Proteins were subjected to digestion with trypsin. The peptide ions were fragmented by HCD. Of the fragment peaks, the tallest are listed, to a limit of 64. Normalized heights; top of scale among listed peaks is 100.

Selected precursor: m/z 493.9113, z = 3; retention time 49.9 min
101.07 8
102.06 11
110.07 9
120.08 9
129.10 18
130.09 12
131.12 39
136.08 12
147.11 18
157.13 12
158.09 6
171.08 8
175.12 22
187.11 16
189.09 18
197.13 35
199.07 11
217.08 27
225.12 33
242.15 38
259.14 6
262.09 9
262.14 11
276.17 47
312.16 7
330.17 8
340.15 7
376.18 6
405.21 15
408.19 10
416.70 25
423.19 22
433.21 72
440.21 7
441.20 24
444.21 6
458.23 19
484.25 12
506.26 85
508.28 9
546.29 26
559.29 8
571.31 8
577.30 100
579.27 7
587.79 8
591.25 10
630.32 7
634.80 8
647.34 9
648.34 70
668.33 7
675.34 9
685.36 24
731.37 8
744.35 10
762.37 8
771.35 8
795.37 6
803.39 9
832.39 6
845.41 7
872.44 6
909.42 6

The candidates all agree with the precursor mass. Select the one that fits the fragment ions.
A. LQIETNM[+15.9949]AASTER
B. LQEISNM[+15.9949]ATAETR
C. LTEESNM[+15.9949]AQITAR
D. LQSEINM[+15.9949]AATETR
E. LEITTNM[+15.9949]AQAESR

Choice D, LQSEINM[+15.9949]AATETR.

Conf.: 99%
What each peak is: y1 175.12 | y2 276.17 | y3 405.21 | y4 506.26 | y5 577.30 | y6 648.34 | y7 795.37 | y8 909.42 | b2 242.15 | b4 458.23 | b5 571.31 | b6 685.36 | b7 832.39 | y1-NH3 158.09 | y2-NH3 259.14 | y5-H2O 559.29 | y6-H2O 630.32 | y7-CH4SO 731.37 | y8-CH4SO 845.41 | b2-NH3 225.12 | b3-NH3 312.16 | b4-H2O 440.21 | b4-NH3 441.20 | b6-NH3 668.33 | internal-SE-CO 189.09 | internal-SE-H2O 199.07 | internal-SE 217.08 | internal-NM[+15.9949] 262.09 | internal-SEI 330.17 | internal-SEIN 444.21 | imm Q 101.07 | imm E 102.06